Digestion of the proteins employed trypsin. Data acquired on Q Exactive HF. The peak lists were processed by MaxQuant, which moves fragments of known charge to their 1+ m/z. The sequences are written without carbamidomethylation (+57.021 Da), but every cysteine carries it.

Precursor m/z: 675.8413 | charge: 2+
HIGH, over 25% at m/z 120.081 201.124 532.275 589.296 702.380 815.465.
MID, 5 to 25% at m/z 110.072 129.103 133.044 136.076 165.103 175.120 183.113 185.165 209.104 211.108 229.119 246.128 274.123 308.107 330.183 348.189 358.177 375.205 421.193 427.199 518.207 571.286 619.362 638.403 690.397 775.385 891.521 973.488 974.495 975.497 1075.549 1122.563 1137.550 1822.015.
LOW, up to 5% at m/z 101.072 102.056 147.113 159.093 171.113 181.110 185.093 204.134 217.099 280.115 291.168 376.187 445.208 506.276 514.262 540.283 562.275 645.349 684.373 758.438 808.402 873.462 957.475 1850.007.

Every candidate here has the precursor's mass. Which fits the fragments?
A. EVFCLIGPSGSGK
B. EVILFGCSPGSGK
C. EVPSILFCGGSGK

Option A. The number of matched b and y ions is 12 for A, 7 for B and 6 for C.

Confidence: 99%
Labelled peaks:
mz,ion
147.113,y1
204.134,y2
291.168,y3
348.189,y4
532.275,y6
589.296,y7
702.380,y8
815.465,y9
975.497,y10
1122.563,y11
229.119,b2
376.187,b3
129.103,y1-H2O
514.262,y6-H2O
571.286,y7-H2O
684.373,y8-H2O
211.108,b2-H2O
358.177,b3-H2O
518.207,b4-H2O
102.056,a1
201.124,a2
171.113,int. IG
185.093,int. PS
246.128,int. CL-CO
274.123,int. CL
308.107,int. FC
421.193,int. FCL
120.081,imm. F
133.044,imm. C(cam)